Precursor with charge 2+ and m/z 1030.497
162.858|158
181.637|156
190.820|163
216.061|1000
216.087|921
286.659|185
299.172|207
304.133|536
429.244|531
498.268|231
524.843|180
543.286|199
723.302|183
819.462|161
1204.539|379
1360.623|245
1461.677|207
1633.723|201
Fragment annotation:
| m/z | ion |
|---|---|
| 299.172 | b3 |
| 429.244 | y4 |
| 498.268 | b5 |
| 543.286 | y5 |
| 1204.539 | y11 |
| 1360.623 | y13 |
| 1461.677 | y14 |
Suggested sequence: GIQQATTGVSQETSENPANK
Confidence: 90%
Other possibilities: none
Modified residues: none
Elemental formula: C83H138N26O35
Intensity explained: 34%
Bonds covered: 7 of 19
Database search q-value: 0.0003
Stretches of unproven order: G1-Q3, Q4-A5, G8-V9, S10-E15, P17-K20

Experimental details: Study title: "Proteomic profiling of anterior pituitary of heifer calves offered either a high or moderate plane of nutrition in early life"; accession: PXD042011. Species of origin: Bos taurus. Sample conditions: material: anterior pituitary; time: 21 weeks of age. Proteolytic enzyme: trypsin. Mass spectrometer: Q Exactive HF. Fragmentation method: HCD.